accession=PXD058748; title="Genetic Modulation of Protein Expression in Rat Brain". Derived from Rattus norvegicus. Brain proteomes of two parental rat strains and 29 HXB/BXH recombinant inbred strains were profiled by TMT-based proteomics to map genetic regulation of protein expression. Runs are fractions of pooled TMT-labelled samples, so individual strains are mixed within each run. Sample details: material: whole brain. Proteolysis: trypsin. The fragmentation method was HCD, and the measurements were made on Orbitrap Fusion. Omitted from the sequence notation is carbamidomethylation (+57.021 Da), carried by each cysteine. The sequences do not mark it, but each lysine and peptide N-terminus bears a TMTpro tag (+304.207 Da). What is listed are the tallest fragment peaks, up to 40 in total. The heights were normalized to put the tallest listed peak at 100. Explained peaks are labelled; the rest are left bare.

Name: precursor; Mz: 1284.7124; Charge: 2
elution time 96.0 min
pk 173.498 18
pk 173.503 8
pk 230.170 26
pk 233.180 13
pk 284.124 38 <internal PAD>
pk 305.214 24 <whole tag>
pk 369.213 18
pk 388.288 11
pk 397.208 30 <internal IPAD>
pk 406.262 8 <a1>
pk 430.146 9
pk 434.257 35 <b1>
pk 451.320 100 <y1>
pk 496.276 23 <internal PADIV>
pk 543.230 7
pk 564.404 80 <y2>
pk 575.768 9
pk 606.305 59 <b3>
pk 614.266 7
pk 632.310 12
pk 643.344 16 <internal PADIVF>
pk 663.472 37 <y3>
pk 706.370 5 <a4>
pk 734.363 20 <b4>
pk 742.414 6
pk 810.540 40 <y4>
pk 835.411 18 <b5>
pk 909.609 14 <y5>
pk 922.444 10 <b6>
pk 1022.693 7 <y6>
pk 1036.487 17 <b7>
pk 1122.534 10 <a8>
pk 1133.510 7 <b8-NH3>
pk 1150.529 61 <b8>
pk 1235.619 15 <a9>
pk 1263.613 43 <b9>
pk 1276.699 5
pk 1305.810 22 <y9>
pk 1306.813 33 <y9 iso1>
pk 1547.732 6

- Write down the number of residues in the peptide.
  It contains 18 residues.

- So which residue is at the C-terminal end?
  K = lysine.

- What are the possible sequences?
  * EGDQTSNNIPADIVFVLK (very high)

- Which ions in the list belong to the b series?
  b1, b3, b4, b5, b6, b7, b8 and b9.

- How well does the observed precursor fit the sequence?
  A theoretical m/z of 1284.7119 puts the error at +0.4 ppm.

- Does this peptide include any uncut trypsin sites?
  Missed sites: 0.

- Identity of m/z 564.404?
  What appears at m/z 564.404 is y2, namely the last 2 residues (LK), charge 1+.